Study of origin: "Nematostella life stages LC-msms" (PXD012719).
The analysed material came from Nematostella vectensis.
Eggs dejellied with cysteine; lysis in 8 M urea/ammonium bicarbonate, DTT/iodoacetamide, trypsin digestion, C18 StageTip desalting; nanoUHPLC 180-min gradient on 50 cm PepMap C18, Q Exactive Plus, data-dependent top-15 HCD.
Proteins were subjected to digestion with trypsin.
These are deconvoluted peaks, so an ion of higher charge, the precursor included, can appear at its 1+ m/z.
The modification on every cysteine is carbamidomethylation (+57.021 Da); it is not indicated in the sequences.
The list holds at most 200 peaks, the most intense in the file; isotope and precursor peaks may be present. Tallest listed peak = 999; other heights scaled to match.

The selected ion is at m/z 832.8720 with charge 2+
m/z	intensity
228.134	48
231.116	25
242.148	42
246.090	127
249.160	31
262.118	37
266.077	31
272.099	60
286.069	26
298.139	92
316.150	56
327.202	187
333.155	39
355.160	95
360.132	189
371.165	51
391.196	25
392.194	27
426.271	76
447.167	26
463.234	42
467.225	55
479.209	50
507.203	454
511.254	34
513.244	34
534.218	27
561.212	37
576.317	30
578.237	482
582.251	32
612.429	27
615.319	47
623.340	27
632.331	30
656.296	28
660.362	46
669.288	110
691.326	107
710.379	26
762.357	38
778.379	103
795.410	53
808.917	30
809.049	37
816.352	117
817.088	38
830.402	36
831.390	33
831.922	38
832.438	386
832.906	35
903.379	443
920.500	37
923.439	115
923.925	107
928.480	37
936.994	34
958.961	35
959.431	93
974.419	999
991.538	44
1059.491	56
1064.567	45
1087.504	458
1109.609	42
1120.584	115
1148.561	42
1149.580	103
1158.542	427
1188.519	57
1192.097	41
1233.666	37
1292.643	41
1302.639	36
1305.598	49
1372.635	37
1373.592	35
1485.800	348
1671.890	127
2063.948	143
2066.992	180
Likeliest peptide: (+43.01)-AMNFAIASFSDYER (prob. 0.85) / anything else (prob. 0.15)
Formula: C73H105N19O24S; Theoretical neutral mass: 1663.7301 Da; Explained intensity: 51%; Backbone bonds with an ion: 10 of 13; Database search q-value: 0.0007; Protein match: Protein disulfide-isomerase (NEMVEDRAFT_v1g218982, A7SXD7); Species: Nematostella vectensis; Precursor neutral mass: 1663.729 Da; Residues the ladder does not order: A1-M2, Y12-R14
Peaks accounted for: b2 (246.09); NF internal (262.12); NFA internal (333.16); b3 (360.13); y3 (467.23); a4 (479.21); b4 (507.20); b5-NH3 (561.21); b5 (578.24); y4 (582.25); y5 (669.29); b6 (691.33); b7 (762.36); y6 (816.35); y7 (903.38); y8 (974.42); y9 (1087.50); y10 (1158.54); y11 (1305.60)